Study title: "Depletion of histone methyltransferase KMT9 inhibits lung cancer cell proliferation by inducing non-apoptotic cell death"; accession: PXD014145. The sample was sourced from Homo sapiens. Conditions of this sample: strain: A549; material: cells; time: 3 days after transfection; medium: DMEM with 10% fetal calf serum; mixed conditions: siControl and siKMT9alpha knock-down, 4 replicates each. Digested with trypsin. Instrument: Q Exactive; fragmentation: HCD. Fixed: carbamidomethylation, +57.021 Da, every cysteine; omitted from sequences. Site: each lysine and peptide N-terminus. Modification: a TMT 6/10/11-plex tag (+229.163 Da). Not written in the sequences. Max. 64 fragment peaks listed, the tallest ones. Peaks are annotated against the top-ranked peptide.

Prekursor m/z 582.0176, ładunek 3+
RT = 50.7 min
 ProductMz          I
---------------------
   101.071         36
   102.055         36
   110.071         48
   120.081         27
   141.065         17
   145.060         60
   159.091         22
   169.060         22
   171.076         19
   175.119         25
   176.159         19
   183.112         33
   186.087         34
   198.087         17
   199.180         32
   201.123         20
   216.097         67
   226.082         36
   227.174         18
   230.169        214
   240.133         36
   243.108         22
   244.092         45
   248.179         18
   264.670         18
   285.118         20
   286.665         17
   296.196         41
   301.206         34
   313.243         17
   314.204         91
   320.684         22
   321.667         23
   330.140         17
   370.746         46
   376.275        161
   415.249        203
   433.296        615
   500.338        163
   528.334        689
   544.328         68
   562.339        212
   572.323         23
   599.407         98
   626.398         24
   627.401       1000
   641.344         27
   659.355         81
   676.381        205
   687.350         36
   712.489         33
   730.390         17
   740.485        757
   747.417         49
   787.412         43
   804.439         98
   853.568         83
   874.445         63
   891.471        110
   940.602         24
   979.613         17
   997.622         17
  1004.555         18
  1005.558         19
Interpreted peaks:
  376.275 y1
  433.296 y2
  562.339 y3
  676.381 y4
  747.417 y5
  804.439 y6
  891.471 y7
  1004.555 y8
  301.206 b1
  415.249 b2
  528.334 b3
  627.401 b4
  740.485 b5
  853.568 b6
  940.602 b7
  997.622 b8
  544.328 y3-18
  659.355 y4-17
  730.390 y5-17
  787.412 y6-17
  874.445 y7-17
  979.613 b8-18
  500.338 a3
  599.407 a4
  712.489 a5
  145.060 internal SG
  183.112 internal LS-18
  186.087 internal AN
  198.087 internal SGA-18
  199.180 internal LL-28
  201.123 internal LS
  216.097 internal SGA
  226.082 internal NE-18
  227.174 internal LL
  243.108 internal GAN
  244.092 internal NE
  296.196 internal LLS-18
  314.204 internal LLS
  330.140 internal SGAN
  102.055 imm E
  230.169 tag ion
  1005.558 y8 13C
Putative peptide: ANLVLLSGANEGK
Est. probability: 99%
Molecular formula: C71[13C]8H136N18[15N]2O23 | Calculated mass: 1743.0296 Da | Precursor mass error: +0.8 ppm | Protein match: Nardilysin (NRDC, O43847) | Residues: 607-619 | Order taken from the database: none